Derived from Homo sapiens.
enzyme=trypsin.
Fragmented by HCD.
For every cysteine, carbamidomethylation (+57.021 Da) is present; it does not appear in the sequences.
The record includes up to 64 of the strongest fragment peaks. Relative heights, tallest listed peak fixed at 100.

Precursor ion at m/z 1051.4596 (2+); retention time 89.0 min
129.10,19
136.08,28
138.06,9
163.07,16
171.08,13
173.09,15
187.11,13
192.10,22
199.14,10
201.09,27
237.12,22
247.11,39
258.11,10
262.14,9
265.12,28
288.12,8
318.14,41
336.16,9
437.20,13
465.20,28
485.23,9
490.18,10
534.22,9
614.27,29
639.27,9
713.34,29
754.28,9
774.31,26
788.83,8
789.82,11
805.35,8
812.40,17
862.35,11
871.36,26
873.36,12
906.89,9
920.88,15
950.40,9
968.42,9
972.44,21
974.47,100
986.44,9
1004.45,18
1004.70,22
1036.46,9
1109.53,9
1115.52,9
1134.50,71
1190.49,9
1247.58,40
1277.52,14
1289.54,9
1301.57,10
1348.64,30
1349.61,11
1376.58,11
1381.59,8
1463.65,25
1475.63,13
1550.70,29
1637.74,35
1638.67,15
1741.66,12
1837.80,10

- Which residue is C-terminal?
  It is glycine (G).

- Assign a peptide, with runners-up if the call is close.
  YTAESSDTLCPRCAEVVSG (confidence 0.99)

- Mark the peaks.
  163.07 → y2
262.14 → y3
974.47 → y9
1134.50 → y10
1247.58 → y11
1348.64 → y12
1463.65 → y13
1550.70 → y14
1637.74 → y15
1837.80 → y17
265.12 → b2
336.16 → b3
465.20 → b4
639.27 → b6
754.28 → b7
968.42 → b9
1381.59 → b12
871.36 → b15++
920.88 → b16++
247.11 → b2-H2O
318.14 → b3-H2O
534.22 → b5-H2O
950.40 → b9-H2O
862.35 → b15-H2O++
237.12 → a2
437.20 → a4
173.09 → internal-TA
187.11 → internal-VS
199.14 → internal-VV
201.09 → internal-AE
288.12 → internal-AES
485.23 → internal-PRCA
614.27 → internal-PRCAE
713.34 → internal-PRCAEV
136.08 → Y immonium